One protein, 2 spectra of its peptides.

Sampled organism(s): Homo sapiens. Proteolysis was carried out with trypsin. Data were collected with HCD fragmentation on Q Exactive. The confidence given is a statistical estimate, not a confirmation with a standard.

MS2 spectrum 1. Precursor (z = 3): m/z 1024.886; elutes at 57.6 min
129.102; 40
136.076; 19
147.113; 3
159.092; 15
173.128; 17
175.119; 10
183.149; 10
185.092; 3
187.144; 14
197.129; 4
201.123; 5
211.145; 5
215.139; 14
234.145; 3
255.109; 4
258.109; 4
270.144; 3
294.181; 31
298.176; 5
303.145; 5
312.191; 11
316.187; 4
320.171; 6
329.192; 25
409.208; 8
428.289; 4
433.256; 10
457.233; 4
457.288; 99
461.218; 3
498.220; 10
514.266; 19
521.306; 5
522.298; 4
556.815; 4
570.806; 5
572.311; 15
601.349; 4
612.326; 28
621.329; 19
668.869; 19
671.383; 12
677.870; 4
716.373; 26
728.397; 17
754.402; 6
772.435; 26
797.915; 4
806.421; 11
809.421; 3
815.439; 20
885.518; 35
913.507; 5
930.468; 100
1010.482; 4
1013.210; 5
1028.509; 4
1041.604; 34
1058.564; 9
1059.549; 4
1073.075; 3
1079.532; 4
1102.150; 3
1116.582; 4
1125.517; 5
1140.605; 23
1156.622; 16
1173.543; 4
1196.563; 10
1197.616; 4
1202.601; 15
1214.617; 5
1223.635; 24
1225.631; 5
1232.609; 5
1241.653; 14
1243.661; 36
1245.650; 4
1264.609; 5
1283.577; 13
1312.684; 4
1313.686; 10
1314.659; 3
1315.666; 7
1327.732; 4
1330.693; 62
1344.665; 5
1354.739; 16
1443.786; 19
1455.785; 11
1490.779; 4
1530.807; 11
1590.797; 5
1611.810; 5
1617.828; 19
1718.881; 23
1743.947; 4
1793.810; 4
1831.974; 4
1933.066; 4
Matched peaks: 147.113 [y1 +K] | 457.288 [y4 +GPR] | 572.311 [y5 +N[Deamidated]] | 671.383 [y6 +V] | 772.435 [y7 +T] | 885.518 [y8 +L] | 1041.604 [y10 +GV] | 521.306 [y10 2+] | 1156.622 [y11 +D] | 1243.661 [y12 +S] | 1330.693 [y13 +S] | 1443.786 [y14 +L] | 1530.807 [y15 +S] | 1617.828 [y16 +S] | 809.421 [y16 2+] | 1718.881 [y17 +T] | 1831.974 [y18 +I] | 320.171 [b2 +YR] | 433.256 [b3 +I] | 601.349 [b5 +PA] | 716.373 [b6 +D] | 815.439 [b7 +V] | 930.468 [b8 +D] | 514.266 [b9 2+ +P] | 1140.605 [b10 +L] | 570.806 [b10 2+] | 1241.653 [b11 +T] | 621.329 [b11 2+] | 1354.739 [b12 +I] | 677.870 [b12 2+] | 1455.785 [b13 +T] | 728.397 [b13 2+] | 129.102 [y1-H2O] | 1312.684 [y13-H2O] | 303.145 [b2-NH3] | 1010.482 [b9-NH3] | 1223.635 [b11-H2O] | 612.326 [b11-H2O 2+] | 668.869 [b12-H2O 2+] | 806.421 [b15-H2O 2+] | 173.128 [internal SL-CO] | 183.149 [internal IP-CO] | 187.144 [internal LT-CO] | 197.129 [internal LT-H2O] | 201.123 [internal SL] | 211.145 [internal IP] | 215.139 [internal LT] | 294.181 [internal PLT-H2O] | 298.176 [internal TIT-H2O] | 312.191 [internal PLT] | 316.187 [internal TIT] | 498.220 [internal PADVD] | 136.076 [Imm-Y]
Hits: {"YRIPADVDPLTITSSLSSDGVLTVN[Deamidated]GPRK": "very high, 99%"}

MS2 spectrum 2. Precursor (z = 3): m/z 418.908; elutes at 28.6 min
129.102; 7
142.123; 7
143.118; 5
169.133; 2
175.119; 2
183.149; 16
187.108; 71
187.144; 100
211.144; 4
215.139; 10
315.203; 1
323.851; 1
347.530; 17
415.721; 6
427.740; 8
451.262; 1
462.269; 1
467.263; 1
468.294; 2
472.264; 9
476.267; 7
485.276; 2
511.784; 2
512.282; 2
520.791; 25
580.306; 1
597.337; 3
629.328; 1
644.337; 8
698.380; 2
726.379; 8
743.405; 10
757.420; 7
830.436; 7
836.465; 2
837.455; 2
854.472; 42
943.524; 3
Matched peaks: 187.108 [y2 +PA] | 315.203 [y3 +K] | 830.436 [y7] | 415.721 [y7 2+] | 943.524 [y8 +I] | 472.264 [y8 2+] | 520.791 [y9 2+ +P] | 347.530 [y9 3+] | 215.139 [b2 +TI] | 511.784 [y9-H2O 2+] | 512.282 [y9-NH3 2+] | 187.144 [a2] | 183.149 [internal IP-CO] | 211.144 [internal IP] | 468.294 [internal PITR] | 597.337 [internal PITRE] | 726.379 [internal PITREE]
Hits: {"TIPITREEKPA": "very high, 99%"}

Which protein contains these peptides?
Alpha-crystallin B chain (CRYAB, P02511).

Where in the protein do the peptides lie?
YRIPADVDPLTITSSLSSDGVLTVNGPRK (122-150), TIPITREEKPA (158-168).

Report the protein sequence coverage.
The sequence coverage is 40 of 175 residues, equal to 23%.